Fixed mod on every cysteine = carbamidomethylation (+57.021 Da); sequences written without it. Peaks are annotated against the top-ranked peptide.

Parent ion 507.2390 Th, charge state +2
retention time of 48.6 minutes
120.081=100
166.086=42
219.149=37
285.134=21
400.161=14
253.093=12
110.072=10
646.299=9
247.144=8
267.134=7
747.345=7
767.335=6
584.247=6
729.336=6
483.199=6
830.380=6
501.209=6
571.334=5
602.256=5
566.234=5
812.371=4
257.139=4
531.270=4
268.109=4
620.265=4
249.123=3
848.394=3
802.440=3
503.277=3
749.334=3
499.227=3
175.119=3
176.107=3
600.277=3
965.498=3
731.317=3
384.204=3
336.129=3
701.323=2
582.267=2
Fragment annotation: 166.086 = y1; 267.134 = y2; 620.265 = y5; 767.335 = y6; 247.144 = b2; 531.270 = b4; 646.299 = b5; 747.345 = b6; 848.394 = b7; 249.123 = y2-H2O; 602.256 = y5-H2O; 729.336 = b6-H2O; 830.380 = b7-H2O; 219.149 = a2; 503.277 = a4; 253.093 = internal HN[Deamidated]; 257.139 = internal FH-CO; 285.134 = internal FH; 384.204 = internal VFH; 400.161 = internal FHN[Deamidated]; 499.227 = internal VFHN[Deamidated]; 501.209 = internal FHN[Deamidated]T; 110.072 = immonium H; 120.081 = immonium F
Likeliest peptide: FVFHN[Deamidated]TTF
Reliability: near certain, 99%
Modifications: deamidation on N5
Formula: C50H64N10O13
Mass error: -2.0 ppm
Bond coverage: 6 of 7
From protein: Inositol polyphosphate 5-phosphatase OCRL (OCRL, Q01968)
Location: 362-369
Organism: Homo sapiens
Order not shown by the fragments: F1-V2

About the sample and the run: In terms of species, the sample is from Homo sapiens. Fragmentation mode: HCD.